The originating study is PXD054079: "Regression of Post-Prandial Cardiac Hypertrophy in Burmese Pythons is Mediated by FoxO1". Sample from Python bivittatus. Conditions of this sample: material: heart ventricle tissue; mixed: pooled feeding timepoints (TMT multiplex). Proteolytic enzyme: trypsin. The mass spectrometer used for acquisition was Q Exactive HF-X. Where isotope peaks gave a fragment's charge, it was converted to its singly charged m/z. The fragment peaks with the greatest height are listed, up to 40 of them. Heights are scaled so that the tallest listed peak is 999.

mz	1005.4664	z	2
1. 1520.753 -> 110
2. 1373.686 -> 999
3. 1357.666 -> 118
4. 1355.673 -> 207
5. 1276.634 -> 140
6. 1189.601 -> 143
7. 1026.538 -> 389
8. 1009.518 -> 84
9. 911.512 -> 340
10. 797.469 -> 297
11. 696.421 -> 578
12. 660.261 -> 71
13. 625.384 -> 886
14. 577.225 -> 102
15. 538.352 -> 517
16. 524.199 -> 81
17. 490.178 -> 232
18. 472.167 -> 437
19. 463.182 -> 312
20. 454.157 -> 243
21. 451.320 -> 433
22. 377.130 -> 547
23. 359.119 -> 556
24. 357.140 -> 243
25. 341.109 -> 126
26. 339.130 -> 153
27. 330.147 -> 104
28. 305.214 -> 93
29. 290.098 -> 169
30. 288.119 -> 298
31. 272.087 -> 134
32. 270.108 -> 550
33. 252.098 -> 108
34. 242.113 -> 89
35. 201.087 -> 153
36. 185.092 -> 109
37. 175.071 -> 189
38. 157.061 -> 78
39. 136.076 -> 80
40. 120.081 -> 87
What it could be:
- (+42.01)-ASSSDFPSYDNTASSK(+304.21), 0.99
PTMs: acetylation on the N-terminus and a TMTpro tag on K16; Elemental formula: C79[13C]7H129N19[15N]2O34; Theoretical neutral mass: 2008.9186 Da; Precursor mass error: -0.2 ppm; Matched intensity: 84%; Bond coverage: 13 of 15; Source protein: HIG1 domain family member 1A, mitochondrial (HIGD1A, A0A9F2R0I8)
Interpreted peaks: 451.320 is y1 +K(+304.21); 538.352 is y2 +S; 625.384 is y3 +S; 696.421 is y4 +A; 797.469 is y5 +T; 911.512 is y6 +N; 1026.538 is y7 +D; 1189.601 is y8 +Y; 1276.634 is y9 +S; 1373.686 is y10 +P; 1520.753 is y11 +F; 201.087 is b2 +(+42.01)-AS; 288.119 is b3 +S; 490.178 is b5 +SD; 1009.518 is y7-NH3; 1355.673 is y10-H2O; 270.108 is b3-H2O; 357.140 is b4-H2O; 472.167 is b5-H2O; 157.061 is internal-SS-H2O; 175.071 is internal-SS; 185.092 is internal-PS; 272.087 is internal-SSD-H2O; 290.098 is internal-SSD; 377.130 is internal-SSSD; 463.182 is internal-PSYD; 577.225 is internal-PSYDN; 120.081 is immonium F; 136.076 is immonium Y; 305.214 is whole tag